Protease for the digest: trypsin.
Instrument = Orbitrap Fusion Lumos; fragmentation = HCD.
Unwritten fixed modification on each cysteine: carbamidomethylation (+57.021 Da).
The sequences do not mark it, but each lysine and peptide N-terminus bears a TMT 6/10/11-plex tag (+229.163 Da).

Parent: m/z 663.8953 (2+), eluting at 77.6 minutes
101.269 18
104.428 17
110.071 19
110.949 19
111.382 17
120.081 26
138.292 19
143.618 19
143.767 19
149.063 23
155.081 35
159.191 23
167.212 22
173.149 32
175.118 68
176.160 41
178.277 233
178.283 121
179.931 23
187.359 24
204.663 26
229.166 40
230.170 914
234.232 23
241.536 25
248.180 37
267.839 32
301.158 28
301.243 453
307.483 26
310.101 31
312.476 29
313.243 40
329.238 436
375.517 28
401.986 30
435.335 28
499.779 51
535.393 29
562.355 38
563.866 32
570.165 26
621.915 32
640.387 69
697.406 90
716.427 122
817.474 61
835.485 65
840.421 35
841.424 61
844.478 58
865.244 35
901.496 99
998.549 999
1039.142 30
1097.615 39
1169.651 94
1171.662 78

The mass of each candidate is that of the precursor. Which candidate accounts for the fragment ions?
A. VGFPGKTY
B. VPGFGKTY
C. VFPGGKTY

Answer: B
Matched b and y ions stand at 5 for A, 7 for B and 5 for C.

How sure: confident, 98%
Interpreted peaks: 640.387 is y3; 697.406 is y4; 844.478 is y5; 901.496 is y6; 998.549 is y7; 499.779 is y7++; 329.238 is b1; 301.243 is a1; 155.081 is int PG; 562.355 is int FGK; 716.427 is int PGFGK; 817.474 is int PGFGKT; 120.081 is Imm-F; 230.170 is tag ion